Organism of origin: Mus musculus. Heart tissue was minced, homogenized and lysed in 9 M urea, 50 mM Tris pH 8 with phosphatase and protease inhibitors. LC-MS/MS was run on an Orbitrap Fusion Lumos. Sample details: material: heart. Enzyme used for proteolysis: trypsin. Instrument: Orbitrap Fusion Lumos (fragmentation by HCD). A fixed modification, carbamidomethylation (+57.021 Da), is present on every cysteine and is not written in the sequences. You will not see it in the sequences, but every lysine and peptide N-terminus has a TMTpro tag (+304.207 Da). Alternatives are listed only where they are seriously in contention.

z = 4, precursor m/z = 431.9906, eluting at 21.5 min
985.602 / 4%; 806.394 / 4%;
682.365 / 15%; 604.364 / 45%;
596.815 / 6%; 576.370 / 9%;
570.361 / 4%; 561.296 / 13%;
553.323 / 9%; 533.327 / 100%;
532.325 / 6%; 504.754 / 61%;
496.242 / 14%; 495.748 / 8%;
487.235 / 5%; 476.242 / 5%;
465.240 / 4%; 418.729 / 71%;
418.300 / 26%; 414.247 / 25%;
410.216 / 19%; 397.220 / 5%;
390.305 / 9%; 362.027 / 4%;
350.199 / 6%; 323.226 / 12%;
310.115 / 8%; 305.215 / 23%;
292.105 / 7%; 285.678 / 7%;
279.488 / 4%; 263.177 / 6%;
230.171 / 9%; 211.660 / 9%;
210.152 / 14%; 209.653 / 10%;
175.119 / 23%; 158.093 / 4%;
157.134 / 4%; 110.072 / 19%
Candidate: LDAIGDHERPAAR (prob. 0.99)
Molecular formula: C67[13C]7H122N22[15N]2O23; Bonds covered: 10 of 12; Protein: Xin actin-binding repeat-containing protein 1 (Xirp1, O70373); Position in protein: 103-115; Observed mass: 1723.933 Da; Residues the ladder does not order: P10-A12
Annotated peaks: imm. H = 110.072, y1-NH3+ = 158.093, y1+ = 175.119, y7+++ = 279.488, y5++ = 285.678, cleaved tag = 305.215, int(GDH) = 310.115, y6++ = 350.199, a1+ = 390.305, y4-NH3+ = 397.220, y7-NH3++ = 410.216, y4+ = 414.247, b1+ = 418.300, y7++ = 418.729, y8++ = 476.242, y9-H2O++ = 495.748, y9-NH3++ = 496.242, y9++ = 504.754, b2+ = 533.327, y5-NH3+ = 553.323, y10++ = 561.296, a3+ = 576.370, y11++ = 596.815, b3+ = 604.364, y6-NH3+ = 682.365